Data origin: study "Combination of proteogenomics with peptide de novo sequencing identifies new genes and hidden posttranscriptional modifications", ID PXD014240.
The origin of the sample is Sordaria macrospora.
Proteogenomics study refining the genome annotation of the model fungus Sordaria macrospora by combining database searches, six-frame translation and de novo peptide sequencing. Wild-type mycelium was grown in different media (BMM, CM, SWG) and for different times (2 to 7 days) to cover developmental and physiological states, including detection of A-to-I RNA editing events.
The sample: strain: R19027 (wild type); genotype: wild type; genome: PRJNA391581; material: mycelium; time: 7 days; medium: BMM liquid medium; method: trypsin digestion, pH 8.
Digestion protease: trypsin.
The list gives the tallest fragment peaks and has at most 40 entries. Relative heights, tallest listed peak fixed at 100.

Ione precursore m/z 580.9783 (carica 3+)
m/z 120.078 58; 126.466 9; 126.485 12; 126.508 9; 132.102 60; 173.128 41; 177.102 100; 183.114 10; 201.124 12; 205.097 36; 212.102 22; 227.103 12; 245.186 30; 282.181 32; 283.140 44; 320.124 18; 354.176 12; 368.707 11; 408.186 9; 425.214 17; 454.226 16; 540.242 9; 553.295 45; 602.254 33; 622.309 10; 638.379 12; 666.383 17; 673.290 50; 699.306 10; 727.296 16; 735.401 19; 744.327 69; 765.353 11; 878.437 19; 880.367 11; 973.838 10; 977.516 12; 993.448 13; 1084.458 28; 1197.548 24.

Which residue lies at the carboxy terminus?
It is leucine or isoleucine (L/I).

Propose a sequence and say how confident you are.
* GFDPNAAAPEGGLVLSIL (0.99)

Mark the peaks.
immonium F (120.078); y1+ (132.102); internal-LS-CO (173.128); a2+ (177.102); internal-LS-H2O (183.114); internal-LS (201.124); b2+ (205.097); internal-PN (212.102); internal-PE (227.103); y2+ (245.186); internal-PNA (283.140); b3+ (320.124); internal-PNAA (354.176); internal-PNAAA (425.214); internal-PEGGL (454.226); internal-PEGGLV (553.295); b6+ (602.254); b7+ (673.290); b8-NH3+ (727.296); b8+ (744.327); b12+ (1084.458); b13+ (1197.548)

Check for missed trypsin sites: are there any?
No missed cleavages.

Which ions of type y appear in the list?
y1 and y2.